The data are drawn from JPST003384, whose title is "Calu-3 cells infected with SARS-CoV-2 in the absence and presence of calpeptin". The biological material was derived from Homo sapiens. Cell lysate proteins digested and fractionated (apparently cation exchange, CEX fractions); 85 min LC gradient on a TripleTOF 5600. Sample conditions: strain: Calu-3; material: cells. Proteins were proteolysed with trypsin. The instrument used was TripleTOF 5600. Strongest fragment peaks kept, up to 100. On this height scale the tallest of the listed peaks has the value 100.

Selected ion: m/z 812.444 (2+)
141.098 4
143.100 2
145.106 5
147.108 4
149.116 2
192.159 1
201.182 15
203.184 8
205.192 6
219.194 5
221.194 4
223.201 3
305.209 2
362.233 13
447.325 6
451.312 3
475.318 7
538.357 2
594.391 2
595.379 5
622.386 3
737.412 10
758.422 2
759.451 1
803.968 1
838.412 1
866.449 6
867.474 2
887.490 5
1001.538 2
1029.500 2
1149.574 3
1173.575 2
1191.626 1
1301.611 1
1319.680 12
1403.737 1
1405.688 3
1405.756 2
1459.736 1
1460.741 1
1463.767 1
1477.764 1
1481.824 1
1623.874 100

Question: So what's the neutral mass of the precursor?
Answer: 1622.873 Da. Working: subtract the proton mass 1.00728 from the m/z, then multiply by 2.

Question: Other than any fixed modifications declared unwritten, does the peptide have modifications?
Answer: Yes, modified as follows: an iTRAQ 8-plex tag on the N-terminus and an iTRAQ 8-plex tag on K9.

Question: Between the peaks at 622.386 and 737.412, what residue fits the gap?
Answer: Measured gap 115.026 versus residue mass 115.027: a match to aspartate (D).

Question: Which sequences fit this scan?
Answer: [iTRAQ8plex]-GLFDEYGSK[iTRAQ8plex]
Probability: 0.99

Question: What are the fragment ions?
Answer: b1 (362.233); a2 (447.325); y1 (451.312); b2 (475.318); y2 (538.357); a3 (594.391); y3 (595.379); b3 (622.386); b4 (737.412); y4 (758.422); b5 (866.449); y5 (887.490); b6 (1029.500); y7 (1149.574); b8 (1173.575); p (1623.874)

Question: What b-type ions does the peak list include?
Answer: b1, b2, b3, b4, b5, b6 and b8.